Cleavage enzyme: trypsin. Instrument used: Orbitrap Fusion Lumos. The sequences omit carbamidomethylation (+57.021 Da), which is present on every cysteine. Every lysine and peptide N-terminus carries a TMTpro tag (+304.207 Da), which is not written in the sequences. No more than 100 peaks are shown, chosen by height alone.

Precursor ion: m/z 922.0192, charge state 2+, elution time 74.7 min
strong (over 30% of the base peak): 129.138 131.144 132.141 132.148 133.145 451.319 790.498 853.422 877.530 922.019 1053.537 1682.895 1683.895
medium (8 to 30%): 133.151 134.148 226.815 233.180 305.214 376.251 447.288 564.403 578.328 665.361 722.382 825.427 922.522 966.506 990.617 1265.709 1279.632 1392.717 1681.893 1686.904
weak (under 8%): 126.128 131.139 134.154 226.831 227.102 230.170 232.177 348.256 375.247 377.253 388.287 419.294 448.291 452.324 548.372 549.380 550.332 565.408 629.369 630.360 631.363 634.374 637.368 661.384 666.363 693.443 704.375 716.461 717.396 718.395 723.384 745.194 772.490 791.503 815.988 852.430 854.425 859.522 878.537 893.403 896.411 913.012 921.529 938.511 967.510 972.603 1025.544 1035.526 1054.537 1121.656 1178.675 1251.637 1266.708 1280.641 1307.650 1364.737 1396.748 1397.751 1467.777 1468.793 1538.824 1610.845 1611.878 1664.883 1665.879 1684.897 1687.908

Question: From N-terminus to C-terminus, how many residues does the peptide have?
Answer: 12 residues in total.

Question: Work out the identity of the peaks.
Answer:
y1: 451.32
y2: 564.40
y3: 693.44
y4: 790.50
y5: 877.53
y6: 990.62
y7: 1121.66
y8: 1178.68
y9: 1265.71
y10: 1396.75
y11: 1467.78
b1: 376.25
b2: 447.29
b3: 578.33
b4: 665.36
b5: 722.38
b6: 853.42
b7: 966.51
b8: 1053.54
b10: 1279.63
b11: 1392.72
y4-H2O: 772.49
y5-H2O: 859.52
y6-H2O: 972.60
b5-H2O: 704.38
b8-H2O: 1035.53
a1: 348.26
a2: 419.29
a3: 550.33
a4: 637.37
a6: 825.43
a7: 938.51
a8: 1025.54
a10: 1251.64
p-H2O++: 913.01
p++: 922.02
int(PE): 227.10
tag ion: 305.21
reporter ion: 126.13
reporter ion: 129.14
reporter ion: 131.14
reporter ion: 131.14
reporter ion: 132.14
reporter ion: 132.15
reporter ion: 133.15
reporter ion: 133.15
reporter ion: 134.15
reporter ion: 134.15
b1 isotope: 377.25
b2 isotope: 448.29
y1 isotope: 452.32
y2 isotope: 565.41
b4 isotope: 666.36
b5 isotope: 723.38
y4 isotope: 791.50
b6 isotope: 854.43
y5 isotope: 878.54
p++ isotope: 922.52
b7 isotope: 967.51
b8 isotope: 1054.54
y9 isotope: 1266.71
b10 isotope: 1280.64
y10 isotope: 1397.75
y11 isotope: 1468.79

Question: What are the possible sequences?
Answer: AAMSGMLSPELK
Confidence: 0.99
Close rivals: -